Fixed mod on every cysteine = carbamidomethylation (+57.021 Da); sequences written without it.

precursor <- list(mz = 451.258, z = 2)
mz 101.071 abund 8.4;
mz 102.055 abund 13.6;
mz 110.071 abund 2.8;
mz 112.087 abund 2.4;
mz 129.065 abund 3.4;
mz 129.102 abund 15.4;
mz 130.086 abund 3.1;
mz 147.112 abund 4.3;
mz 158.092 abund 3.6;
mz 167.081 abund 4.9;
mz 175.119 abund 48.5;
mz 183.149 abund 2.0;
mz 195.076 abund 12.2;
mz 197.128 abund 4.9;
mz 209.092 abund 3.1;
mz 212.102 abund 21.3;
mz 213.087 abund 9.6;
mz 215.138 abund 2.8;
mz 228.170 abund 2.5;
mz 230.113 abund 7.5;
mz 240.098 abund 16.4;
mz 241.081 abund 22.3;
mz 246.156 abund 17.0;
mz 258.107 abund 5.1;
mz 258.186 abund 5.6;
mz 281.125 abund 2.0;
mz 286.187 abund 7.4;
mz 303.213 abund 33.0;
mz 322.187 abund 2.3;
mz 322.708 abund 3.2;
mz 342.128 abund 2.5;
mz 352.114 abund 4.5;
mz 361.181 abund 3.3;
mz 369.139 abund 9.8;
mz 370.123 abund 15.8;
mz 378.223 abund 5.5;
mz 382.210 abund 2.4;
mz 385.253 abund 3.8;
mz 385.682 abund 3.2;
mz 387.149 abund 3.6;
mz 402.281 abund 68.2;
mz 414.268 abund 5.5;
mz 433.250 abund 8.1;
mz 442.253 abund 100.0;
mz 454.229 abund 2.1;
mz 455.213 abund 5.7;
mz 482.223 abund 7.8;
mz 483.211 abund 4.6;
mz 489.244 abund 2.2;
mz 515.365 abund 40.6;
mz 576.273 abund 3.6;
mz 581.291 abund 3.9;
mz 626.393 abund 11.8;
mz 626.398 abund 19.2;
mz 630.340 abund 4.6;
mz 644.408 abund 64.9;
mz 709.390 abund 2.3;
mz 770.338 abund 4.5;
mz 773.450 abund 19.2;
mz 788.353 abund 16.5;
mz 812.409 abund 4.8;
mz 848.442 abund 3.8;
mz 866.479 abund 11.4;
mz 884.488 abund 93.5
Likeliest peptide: QEEIVKR, 0.99
Chemical formula: C38H68N12O13 | Intensity explained: 64% | Cleavages seen: 6 of 6 | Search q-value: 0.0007 | Observed mass: 900.501 Da | Stretches of unproven order: none
Peak labels:
175.119 → y1
303.213 → y2
402.281 → y3
515.365 → y4
258.186 → y4++
644.408 → y5
322.708 → y5++
773.450 → y6
258.107 → b2
387.149 → b3
158.092 → y1-NH3
286.187 → y2-NH3
385.253 → y3-NH3
626.398 → y5-H2O
378.223 → y6-H2O++
240.098 → b2-H2O
241.081 → b2-NH3
369.139 → b3-H2O
370.123 → b3-NH3
482.223 → b4-H2O
483.211 → b4-NH3
581.291 → b5-H2O
709.390 → b6-H2O
101.071 → a1
230.113 → a2
442.253 → parent-H2O++
228.170 → VK internal
102.055 → imm. E
112.087 → imm. R-NH3

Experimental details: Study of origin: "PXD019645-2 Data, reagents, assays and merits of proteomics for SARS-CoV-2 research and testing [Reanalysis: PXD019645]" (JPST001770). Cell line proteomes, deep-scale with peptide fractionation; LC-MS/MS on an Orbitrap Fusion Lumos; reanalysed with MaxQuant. Protein digestion was performed with trypsin. The instrument used was Orbitrap Fusion Lumos.